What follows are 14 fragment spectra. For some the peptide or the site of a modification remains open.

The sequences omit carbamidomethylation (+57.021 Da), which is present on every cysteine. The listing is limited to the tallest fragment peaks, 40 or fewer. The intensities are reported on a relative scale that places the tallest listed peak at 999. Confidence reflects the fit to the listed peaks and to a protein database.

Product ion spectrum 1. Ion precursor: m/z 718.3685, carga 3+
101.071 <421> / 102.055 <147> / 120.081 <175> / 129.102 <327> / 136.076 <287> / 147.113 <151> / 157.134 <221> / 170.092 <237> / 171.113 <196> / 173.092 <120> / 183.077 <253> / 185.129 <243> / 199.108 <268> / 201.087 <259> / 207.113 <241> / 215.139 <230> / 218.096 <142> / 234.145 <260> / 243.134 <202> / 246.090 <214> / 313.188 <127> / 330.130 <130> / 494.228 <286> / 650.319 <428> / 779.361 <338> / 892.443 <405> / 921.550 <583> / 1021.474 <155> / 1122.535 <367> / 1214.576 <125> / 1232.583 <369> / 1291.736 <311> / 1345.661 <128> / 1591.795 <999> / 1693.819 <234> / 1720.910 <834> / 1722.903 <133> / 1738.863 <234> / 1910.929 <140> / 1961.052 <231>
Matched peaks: [(147.113, "y1"), (921.550, "y8"), (1291.736, "y12"), (1720.910, "y16"), (129.102, "y1-18"), (207.113, "a2"), (101.071, "imm(Q)"), (136.076, "imm(Y)")]
Possible sequences:
#1 AYPTPACTPSSVPHSIVQLK - low
Precursor neutral mass: 2152.084 Da

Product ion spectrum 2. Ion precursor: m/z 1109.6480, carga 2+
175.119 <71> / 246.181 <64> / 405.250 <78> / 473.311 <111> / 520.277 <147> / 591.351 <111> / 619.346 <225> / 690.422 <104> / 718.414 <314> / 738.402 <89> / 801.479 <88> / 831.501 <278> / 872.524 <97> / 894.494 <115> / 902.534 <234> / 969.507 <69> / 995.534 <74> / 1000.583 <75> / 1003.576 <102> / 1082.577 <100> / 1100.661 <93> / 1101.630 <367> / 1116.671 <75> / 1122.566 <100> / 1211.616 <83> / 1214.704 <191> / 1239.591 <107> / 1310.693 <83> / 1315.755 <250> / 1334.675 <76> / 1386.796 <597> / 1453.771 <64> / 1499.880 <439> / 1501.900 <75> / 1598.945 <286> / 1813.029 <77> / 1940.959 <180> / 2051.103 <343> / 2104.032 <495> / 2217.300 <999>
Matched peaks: [(246.181, "y2"), (473.311, "y4"), (801.479, "y7"), (872.524, "y8"), (1000.583, "y9"), (1101.630, "y10"), (1214.704, "y11"), (1315.755, "y12"), (1386.796, "y13"), (1499.880, "y14"), (1598.945, "y15"), (1813.029, "y17"), (405.250, "b3"), (520.277, "b4"), (619.346, "b5"), (718.414, "b6"), (831.501, "b7"), (902.534, "b8"), (1003.576, "b9"), (1116.671, "b10"), (591.351, "a5"), (690.422, "a6"), (2217.300, "precursor")]
Possible sequences:
#1 KYLDVVIATLTQATQVQVVK picked at isotope +1 - very high
Modifications: none
Formula: C101H173N25O30
Calculated mass: 2216.2780 Da
Cleavages seen: 13 of 19
Protein: Importin N-terminal domain-containing protein (NEMVEDRAFT_v1g182805, A7RWP4)
Protein's organism: Nematostella vectensis
Precursor neutral mass: 2217.281 Da (M+1 peak)
Order not fixed by the main ion series: K1-L3, T14-V16, Q17-V18, V19-K20

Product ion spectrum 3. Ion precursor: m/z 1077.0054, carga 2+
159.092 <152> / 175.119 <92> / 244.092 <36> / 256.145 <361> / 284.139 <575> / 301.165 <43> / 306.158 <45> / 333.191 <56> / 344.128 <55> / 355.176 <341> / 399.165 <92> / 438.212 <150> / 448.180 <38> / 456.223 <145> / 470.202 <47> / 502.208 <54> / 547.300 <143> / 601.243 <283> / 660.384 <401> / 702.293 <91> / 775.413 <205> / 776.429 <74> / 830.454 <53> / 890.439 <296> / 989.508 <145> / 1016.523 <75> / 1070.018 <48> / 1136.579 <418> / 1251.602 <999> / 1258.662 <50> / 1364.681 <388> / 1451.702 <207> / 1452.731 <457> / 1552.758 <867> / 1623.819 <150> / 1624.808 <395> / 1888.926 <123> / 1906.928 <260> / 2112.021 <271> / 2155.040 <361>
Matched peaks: [(175.119, "y1"), (306.158, "y2"), (547.300, "y5"), (660.384, "y6"), (775.413, "y7"), (890.439, "y8"), (989.508, "y9"), (1136.579, "y10"), (1251.602, "y11"), (1364.681, "y12"), (1451.702, "y13"), (1552.758, "y14"), (1623.819, "y15"), (1906.928, "y17"), (344.128, "b3"), (601.243, "b5"), (702.293, "b6"), (1888.926, "y17-18"), (256.145, "PW-28 internal"), (284.139, "PW internal"), (355.176, "PWA internal"), (399.165, "DPW internal"), (456.223, "PWAT internal"), (470.202, "DPWA internal"), (159.092, "imm(W)")]
Possible sequences:
#1 MDPWATSIDFVDDLGAIMR - very high
Modifications: none
Formula: C95H145N23O30S2
Calculated mass: 2151.9969 Da
Cleavages seen: 15 of 18
Protein: Uncharacterized protein (NEMVEDRAFT_v1g208016, A7S7J3)
Protein's organism: Nematostella vectensis
Precursor neutral mass: 2151.996 Da
Order not fixed by the main ion series: M1-D2, G15-I17

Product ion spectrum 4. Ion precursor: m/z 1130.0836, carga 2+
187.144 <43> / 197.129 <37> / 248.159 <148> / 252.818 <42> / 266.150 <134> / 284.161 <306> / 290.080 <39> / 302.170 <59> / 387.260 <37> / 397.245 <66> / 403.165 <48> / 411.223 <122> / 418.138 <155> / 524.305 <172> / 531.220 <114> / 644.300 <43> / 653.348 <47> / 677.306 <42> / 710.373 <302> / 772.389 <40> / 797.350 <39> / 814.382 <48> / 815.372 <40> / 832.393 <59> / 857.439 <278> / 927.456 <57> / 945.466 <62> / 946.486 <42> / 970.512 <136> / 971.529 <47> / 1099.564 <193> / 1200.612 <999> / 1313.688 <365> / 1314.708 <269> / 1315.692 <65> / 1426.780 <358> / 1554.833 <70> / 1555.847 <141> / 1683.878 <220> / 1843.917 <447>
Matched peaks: [(248.159, "y2"), (411.223, "y3"), (524.305, "y4"), (653.348, "y5"), (710.373, "y6"), (857.439, "y7"), (970.512, "y8"), (1099.564, "y9"), (1200.612, "y10"), (1313.688, "y11"), (1426.780, "y12"), (1554.833, "y13"), (1683.878, "y14"), (1843.917, "y15"), (302.170, "b3"), (832.393, "b7"), (945.466, "b8"), (284.161, "b3-18"), (397.245, "b4-18"), (814.382, "b7-18"), (927.456, "b8-18"), (290.080, "CE internal"), (403.165, "ICE internal"), (418.138, "CEQ internal"), (531.220, "ICEQ internal"), (1555.847, "y13 13C")]
Possible sequences:
#1 LSTICEQLITELFGELYTK picked at isotope +1 - very high
Modifications: only the fixed ones
Formula: C102H164N22O33S
Calculated mass: 2257.1552 Da
Cleavages seen: 15 of 18
Protein: G-protein coupled receptors family 1 profile domain-containing protein (NEMVEDRAFT_v1g221088, A7T1W3)
Protein's organism: Nematostella vectensis
Precursor neutral mass: 2258.153 Da (M+1 peak)
Order not fixed by the main ion series: L1-T3, T18-K19

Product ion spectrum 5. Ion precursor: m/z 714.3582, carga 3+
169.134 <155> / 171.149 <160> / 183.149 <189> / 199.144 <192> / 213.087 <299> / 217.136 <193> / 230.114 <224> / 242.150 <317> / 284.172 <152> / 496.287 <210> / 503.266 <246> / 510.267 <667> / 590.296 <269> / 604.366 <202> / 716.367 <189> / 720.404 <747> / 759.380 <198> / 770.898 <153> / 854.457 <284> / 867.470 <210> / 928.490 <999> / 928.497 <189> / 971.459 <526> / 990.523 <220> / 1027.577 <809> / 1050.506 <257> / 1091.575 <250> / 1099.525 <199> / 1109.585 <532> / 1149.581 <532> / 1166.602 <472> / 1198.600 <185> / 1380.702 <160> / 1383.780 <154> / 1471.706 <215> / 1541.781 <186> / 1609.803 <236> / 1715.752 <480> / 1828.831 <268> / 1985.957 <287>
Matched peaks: [(990.523, "y8"), (1715.752, "y14"), (1828.831, "y15"), (971.459, "y16(2+)"), (199.144, "b2"), (171.149, "a2")]
Possible sequences:
#1 VVLLSCGCFNPVTHMHLR picked at isotope +1 - low
Precursor neutral mass: 2140.053 Da (M+1 peak)

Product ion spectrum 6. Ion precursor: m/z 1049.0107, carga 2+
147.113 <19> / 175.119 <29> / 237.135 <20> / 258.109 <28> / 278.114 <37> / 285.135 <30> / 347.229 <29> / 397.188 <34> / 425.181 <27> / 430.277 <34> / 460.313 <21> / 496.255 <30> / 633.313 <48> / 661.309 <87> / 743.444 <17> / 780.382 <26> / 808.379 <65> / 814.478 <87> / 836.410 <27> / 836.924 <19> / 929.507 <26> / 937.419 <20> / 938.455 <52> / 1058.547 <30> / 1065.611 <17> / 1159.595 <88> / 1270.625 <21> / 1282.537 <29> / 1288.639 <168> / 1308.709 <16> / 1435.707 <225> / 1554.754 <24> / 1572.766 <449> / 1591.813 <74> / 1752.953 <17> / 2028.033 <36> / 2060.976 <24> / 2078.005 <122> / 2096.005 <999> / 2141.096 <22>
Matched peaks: [(175.119, "y1"), (430.277, "y4"), (743.444, "y7"), (814.478, "y8"), (929.507, "y9"), (1058.547, "y10"), (1159.595, "y11"), (1288.639, "y12"), (1435.707, "y13"), (1572.766, "y14"), (278.114, "b3"), (425.181, "b4"), (661.309, "b6"), (808.379, "b7"), (937.419, "b8"), (1282.537, "b11"), (1270.625, "y12-18"), (1554.754, "y14-18"), (397.188, "a4"), (633.313, "a6"), (780.382, "a7"), (2096.005, "precursor"), (237.135, "VH internal"), (258.109, "DAA internal"), (285.135, "HF internal")]
Possible sequences:
#1 GYGFVHFETEDAALEAIAR picked at isotope +1 - very high
Modifications: none
Formula: C95H138N24O30
Calculated mass: 2095.0011 Da
Cleavages seen: 12 of 18
Protein: Polyadenylate-binding protein (NEMVEDRAFT_v1g230864, A7SSV8)
Protein's organism: Nematostella vectensis
Precursor neutral mass: 2096.007 Da (M+1 peak)
Order not fixed by the main ion series: G1-G3, A13-E15, A16-A18

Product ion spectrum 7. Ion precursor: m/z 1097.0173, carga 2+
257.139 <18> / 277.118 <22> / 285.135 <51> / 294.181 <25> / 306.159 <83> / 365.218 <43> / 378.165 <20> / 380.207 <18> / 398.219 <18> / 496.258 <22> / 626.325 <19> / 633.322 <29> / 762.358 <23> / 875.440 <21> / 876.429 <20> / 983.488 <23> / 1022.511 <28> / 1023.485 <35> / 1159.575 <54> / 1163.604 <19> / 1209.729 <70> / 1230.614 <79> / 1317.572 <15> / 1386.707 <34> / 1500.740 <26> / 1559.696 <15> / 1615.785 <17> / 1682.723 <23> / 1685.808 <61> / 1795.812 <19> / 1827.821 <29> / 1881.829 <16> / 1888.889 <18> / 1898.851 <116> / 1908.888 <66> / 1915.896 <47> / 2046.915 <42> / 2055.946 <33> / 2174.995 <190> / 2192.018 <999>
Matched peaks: [(294.181, "y2"), (365.218, "y3"), (496.258, "y4"), (633.322, "y5"), (762.358, "y6"), (875.440, "y7"), (1022.511, "y8"), (1159.575, "y9"), (1230.614, "y10"), (1386.707, "y12"), (1500.740, "y13"), (1685.808, "y15"), (1915.896, "y17"), (277.118, "b2"), (378.165, "b3"), (1317.572, "b12"), (1559.696, "b14"), (1827.821, "b16"), (1898.851, "b17"), (1881.829, "b17-17"), (2192.018, "precursor"), (398.219, "HFL internal")]
Possible sequences:
#1 FETEANNGVAHFLEHMAFK picked at isotope +1 - very high
Modifications: none
Formula: C99H142N26O29S
Calculated mass: 2191.0157 Da
Cleavages seen: 14 of 18
Protein: Mitochondrial-processing peptidase subunit beta (NEMVEDRAFT_v1g168160, A7S9Y6)
Protein's organism: Nematostella vectensis
Precursor neutral mass: 2192.020 Da (M+1 peak)
Order not fixed by the main ion series: F1-E2, A5-N6, G8-V9, F18-K19

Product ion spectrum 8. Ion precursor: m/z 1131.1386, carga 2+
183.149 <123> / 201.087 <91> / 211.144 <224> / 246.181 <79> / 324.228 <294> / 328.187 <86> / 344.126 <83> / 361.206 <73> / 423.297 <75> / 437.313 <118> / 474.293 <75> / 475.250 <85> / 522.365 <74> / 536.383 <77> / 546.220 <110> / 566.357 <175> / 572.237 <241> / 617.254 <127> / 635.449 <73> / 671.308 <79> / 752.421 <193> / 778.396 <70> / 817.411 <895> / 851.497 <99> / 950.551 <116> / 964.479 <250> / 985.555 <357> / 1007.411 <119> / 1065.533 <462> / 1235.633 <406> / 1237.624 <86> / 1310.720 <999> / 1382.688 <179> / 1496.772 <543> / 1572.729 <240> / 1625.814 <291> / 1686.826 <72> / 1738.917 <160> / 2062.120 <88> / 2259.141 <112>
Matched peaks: [(985.555, "y9"), (1310.720, "y12"), (1496.772, "y14"), (1625.814, "y15"), (1738.917, "y16"), (2062.120, "y19"), (522.365, "b5"), (635.449, "b6"), (950.551, "b9"), (324.228, "PLL internal"), (423.297, "VPLL internal"), (437.313, "PLLL internal"), (566.357, "PLLLE internal")]
Possible sequences:
#1 VVPLLLEGEPEVPLELDSALK picked at isotope +1 - high
Modifications: none
Formula: C104H174N22O33
Calculated mass: 2259.2614 Da
Cleavages seen: 6 of 20
Protein: Dynein heavy chain, cytoplasmic (NEMVEDRAFT_v1g241316, A7RXA1)
Protein's organism: Nematostella vectensis
Precursor neutral mass: 2260.263 Da (M+1 peak)
Order not fixed by the main ion series: P3-L5, G8-E9, P10-V12, P13-K21

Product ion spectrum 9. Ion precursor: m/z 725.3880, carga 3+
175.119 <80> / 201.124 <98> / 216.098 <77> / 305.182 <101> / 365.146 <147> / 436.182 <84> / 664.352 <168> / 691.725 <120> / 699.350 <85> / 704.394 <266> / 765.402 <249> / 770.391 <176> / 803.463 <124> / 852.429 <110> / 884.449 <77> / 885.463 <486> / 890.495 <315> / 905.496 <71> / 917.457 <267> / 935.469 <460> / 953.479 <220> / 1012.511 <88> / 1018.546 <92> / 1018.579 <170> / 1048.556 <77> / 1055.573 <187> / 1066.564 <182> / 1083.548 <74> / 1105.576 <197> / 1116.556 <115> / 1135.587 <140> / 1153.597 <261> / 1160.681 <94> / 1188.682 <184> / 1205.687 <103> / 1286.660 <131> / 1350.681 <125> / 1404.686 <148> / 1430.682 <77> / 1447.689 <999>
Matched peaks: [(305.182, "y3"), (704.394, "y7"), (803.463, "y8"), (890.495, "y9"), (1018.546, "y10"), (1105.576, "y11"), (664.352, "b5"), (765.402, "b6"), (852.429, "b7"), (953.479, "b8"), (1066.564, "b9"), (1153.597, "b10"), (201.124, "y4-17(2+)"), (935.469, "b8-18"), (1048.556, "b9-18"), (1135.587, "b10-18"), (1350.681, "b12-18"), (216.098, "SQ internal")]
Possible sequences:
#1 RHEQLTSTLSQSVTNALTGK picked at isotope +3 - very high
Modifications: none
Formula: C90H155N29O33
Calculated mass: 2170.1342 Da
Cleavages seen: 10 of 19
Protein: Enhancer of mRNA-decapping protein 4 C-terminal domain-containing protein (NEMVEDRAFT_v1g220599, A7T0T8)
Protein's organism: Nematostella vectensis
Precursor neutral mass: 2173.142 Da (M+3 peak)
Order not fixed by the main ion series: R1-L5, T14-L17, T18-K20

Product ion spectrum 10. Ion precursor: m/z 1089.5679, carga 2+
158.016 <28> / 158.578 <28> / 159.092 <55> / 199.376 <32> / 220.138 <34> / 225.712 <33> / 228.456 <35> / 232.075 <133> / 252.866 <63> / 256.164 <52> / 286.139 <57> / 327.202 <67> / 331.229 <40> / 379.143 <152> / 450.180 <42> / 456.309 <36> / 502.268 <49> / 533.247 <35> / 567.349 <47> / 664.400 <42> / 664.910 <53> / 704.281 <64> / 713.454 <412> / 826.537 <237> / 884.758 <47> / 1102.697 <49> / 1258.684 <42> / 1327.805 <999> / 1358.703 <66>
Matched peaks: [(331.229, "y3"), (713.454, "y7"), (826.537, "y8"), (1102.697, "y10"), (1327.805, "y12"), (664.400, "y12(2+)"), (232.075, "b2"), (379.143, "b3"), (450.180, "b4"), (704.281, "b7-18"), (256.164, "AIA internal"), (502.268, "PQYI internal"), (567.349, "PTAIAI internal")]
Possible sequences:
#1 [Carbamyl]-MGFAGNTEPQYILPTAIAIK - low
Precursor neutral mass: 2177.121 Da

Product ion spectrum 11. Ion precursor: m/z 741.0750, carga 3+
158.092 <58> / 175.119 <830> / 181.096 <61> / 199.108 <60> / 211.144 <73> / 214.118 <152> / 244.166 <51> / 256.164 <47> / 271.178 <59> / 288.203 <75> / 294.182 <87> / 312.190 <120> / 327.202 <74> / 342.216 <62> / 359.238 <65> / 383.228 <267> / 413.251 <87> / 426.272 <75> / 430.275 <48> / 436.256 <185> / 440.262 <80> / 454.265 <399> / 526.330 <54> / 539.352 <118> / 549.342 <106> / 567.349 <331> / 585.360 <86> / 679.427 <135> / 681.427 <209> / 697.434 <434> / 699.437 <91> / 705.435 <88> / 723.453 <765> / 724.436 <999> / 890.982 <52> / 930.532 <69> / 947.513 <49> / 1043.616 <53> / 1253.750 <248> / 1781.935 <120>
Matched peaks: [(175.119, "y1"), (288.203, "y2"), (947.513, "y17(2+)"), (214.118, "b2"), (327.202, "b3"), (158.092, "y1-17"), (271.178, "y2-17")]
Possible sequences:
#1 VNLISVNVHENPTSFLAPLR picked at isotope +1 - moderate
Precursor neutral mass: 2220.203 Da (M+1 peak)

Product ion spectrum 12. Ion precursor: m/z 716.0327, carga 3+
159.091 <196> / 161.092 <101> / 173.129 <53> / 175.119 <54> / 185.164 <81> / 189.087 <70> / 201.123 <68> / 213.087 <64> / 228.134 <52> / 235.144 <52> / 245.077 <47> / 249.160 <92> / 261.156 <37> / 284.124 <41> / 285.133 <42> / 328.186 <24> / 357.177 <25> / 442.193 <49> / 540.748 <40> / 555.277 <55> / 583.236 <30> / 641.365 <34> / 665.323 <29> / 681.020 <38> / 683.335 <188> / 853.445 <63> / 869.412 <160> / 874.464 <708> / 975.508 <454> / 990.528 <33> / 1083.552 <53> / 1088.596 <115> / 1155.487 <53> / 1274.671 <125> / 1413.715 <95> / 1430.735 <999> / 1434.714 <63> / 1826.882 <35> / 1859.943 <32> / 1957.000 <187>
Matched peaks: [(874.464, "y8"), (975.508, "y9"), (1088.596, "y10"), (1274.671, "y11"), (1859.943, "y17"), (1957.000, "y18"), (189.087, "b2"), (161.092, "a2"), (213.087, "PD internal"), (284.124, "PDA internal"), (442.193, "PDASA internal"), (555.277, "PDASAL internal"), (159.091, "imm(W)")]
Possible sequences:
#1 TSPDASALQWLTPEQTSGKK picked at isotope +1 - high
Modifications: none
Formula: C93H149N25O33
Calculated mass: 2144.0750 Da
Cleavages seen: 6 of 19
Protein: Leukotriene A(4) hydrolase (NEMVEDRAFT_v1g247046, A7SS27)
Protein's organism: Nematostella vectensis
Precursor neutral mass: 2145.076 Da (M+1 peak)
Order not fixed by the main ion series: T1-S2, D4-Q9, P13-K20

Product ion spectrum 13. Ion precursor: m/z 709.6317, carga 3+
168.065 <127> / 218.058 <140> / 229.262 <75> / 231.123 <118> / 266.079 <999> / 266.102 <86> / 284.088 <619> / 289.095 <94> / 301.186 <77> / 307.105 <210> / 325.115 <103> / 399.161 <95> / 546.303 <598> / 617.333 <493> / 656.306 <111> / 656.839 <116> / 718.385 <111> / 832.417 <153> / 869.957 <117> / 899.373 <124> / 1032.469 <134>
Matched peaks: [(546.303, "y5"), (617.333, "y6"), (718.385, "y7"), (832.417, "y8"), (399.161, "b4"), (1032.469, "y10-17"), (899.373, "b9-18")]
Possible sequences:
#1 SSHSTGCVTCGCNTAGTVNR picked at isotope +1 - high
Modifications: only the fixed ones
Formula: C79H132N30O33S3
Calculated mass: 2124.8735 Da
Cleavages seen: 5 of 19
Protein: Usherin (NEMVEDRAFT_v1g199904, A7RNY3)
Protein's organism: Nematostella vectensis
Precursor neutral mass: 2125.873 Da (M+1 peak)
Order not fixed by the main ion series: S1-S4, T5-C12, G16-R20

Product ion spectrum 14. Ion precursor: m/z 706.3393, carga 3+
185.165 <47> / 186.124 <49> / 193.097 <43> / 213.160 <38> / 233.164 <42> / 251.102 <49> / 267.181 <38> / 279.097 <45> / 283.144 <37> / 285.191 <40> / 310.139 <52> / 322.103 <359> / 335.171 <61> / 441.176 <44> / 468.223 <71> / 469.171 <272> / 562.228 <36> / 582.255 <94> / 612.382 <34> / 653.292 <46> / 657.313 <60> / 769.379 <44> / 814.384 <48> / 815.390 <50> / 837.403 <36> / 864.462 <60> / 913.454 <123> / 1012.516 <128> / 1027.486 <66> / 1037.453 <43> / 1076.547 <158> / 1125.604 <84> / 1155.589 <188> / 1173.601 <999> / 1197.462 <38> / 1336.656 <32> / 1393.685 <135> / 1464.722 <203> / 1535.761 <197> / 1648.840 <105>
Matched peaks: [(612.382, "y5"), (864.462, "y7"), (1076.547, "y9"), (1173.601, "y10"), (1336.656, "y11"), (1393.685, "y12"), (1464.722, "y13"), (1535.761, "y14"), (1648.840, "y15"), (322.103, "b2"), (469.171, "b3"), (582.255, "b4"), (653.292, "b5"), (1155.589, "y10-18"), (441.176, "a3"), (310.139, "PPD internal"), (562.228, "PPDHD internal")]
Possible sequences:
#1 [Carbamyl]-DYFLAAGYPPDHDKHTVK - moderate
Precursor neutral mass: 2115.996 Da

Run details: Taxon: Nematostella vectensis. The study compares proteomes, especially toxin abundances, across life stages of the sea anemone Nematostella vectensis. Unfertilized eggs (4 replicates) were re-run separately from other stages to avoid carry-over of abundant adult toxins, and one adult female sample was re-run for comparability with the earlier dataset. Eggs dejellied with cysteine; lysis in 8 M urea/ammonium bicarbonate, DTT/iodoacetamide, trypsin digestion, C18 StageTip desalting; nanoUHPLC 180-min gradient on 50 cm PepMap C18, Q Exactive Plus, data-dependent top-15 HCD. Protease for the digest: trypsin. Where isotope peaks gave a fragment's charge, it was converted to its singly charged m/z.